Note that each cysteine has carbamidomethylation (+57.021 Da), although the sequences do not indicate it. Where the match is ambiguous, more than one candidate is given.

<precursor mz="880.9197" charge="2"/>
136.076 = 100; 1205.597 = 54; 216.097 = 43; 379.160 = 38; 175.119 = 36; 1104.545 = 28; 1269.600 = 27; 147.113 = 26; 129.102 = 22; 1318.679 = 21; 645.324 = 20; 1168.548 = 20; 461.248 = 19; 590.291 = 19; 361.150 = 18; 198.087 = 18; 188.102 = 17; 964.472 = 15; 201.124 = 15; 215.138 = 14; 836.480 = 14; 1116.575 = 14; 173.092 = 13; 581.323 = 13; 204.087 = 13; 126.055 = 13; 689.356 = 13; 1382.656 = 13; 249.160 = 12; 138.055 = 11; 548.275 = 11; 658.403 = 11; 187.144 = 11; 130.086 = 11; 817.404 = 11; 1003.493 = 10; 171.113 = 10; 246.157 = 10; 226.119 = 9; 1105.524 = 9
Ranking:
1. NTYITGM[Oxidation]FQVEGGTAR - very high
Modifications: oxidation on M7; Calculated mass: 1759.8199 Da; Backbone bonds with an ion: 11 of 15; Source protein: Transthyretin-like family protein (ttr-48, Q23378); Organism: Caenorhabditis elegans; Residues whose order the peaks leave open: N1-T2, G6-M7, G12-T14
Peak labels:
ion	m/z
imm. Y	136.076
int. TA	173.092
y1	175.119
int. IT-CO	187.144
a2	188.102
b2-H2O	198.087
int. IT	215.138
b2	216.097
y2	246.157
b3-H2O	361.150
b3	379.160
y5	461.248
y6	590.291
y7	689.356
y8	817.404
y9	964.472
y11-CH4SO	1104.545
y11	1168.548
y12-CH4SO	1205.597
y12	1269.600
y13-CH4SO	1318.679
y13	1382.656

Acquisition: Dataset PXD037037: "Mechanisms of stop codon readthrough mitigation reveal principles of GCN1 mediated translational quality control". Species listed for the study: Caenorhabditis elegans and Homo sapiens. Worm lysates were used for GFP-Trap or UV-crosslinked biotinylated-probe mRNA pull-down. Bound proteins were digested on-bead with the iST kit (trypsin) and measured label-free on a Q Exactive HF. Digestion protease: trypsin. Precursors were fragmented using HCD; instrument: Q Exactive HF.